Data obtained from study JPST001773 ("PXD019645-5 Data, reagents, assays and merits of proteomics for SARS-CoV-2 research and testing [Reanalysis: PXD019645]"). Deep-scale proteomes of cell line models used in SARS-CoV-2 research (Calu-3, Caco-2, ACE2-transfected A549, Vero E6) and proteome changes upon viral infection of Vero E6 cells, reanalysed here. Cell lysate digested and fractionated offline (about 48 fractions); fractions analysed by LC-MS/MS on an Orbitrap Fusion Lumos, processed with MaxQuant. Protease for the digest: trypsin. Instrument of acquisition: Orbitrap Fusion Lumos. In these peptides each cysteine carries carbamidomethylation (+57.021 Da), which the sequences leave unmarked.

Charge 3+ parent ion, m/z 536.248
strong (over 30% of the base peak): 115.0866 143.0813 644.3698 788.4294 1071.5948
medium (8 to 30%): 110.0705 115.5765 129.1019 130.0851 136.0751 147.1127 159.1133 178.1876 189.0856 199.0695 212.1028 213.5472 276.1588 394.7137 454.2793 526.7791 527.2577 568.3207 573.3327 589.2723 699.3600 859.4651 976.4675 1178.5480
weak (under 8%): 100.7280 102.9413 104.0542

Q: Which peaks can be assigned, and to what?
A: [(147.1127, "y1 +K"), (159.1133, "y3(2+) +VA"), (454.2793, "y4 +H"), (568.3207, "y5 +N"), (699.3600, "y6 +M"), (976.4675, "y8 +NY"), (589.2723, "y10(2+) +SN"), (143.0813, "b2 +AA"), (129.1019, "y1-H2O"), (130.0851, "y1-NH3"), (115.0866, "a2"), (104.0542, "imm. M"), (110.0705, "imm. H"), (136.0751, "imm. Y")]

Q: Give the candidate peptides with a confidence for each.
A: {"AAASESNNYMNHVAK": "almost certain"}

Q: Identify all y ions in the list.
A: y1, y3, y4, y5, y6, y8 and y10.

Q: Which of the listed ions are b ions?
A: b2.

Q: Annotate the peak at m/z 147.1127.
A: Assignment for m/z 147.1127: y1, i.e. the last residue (K), charge 1+.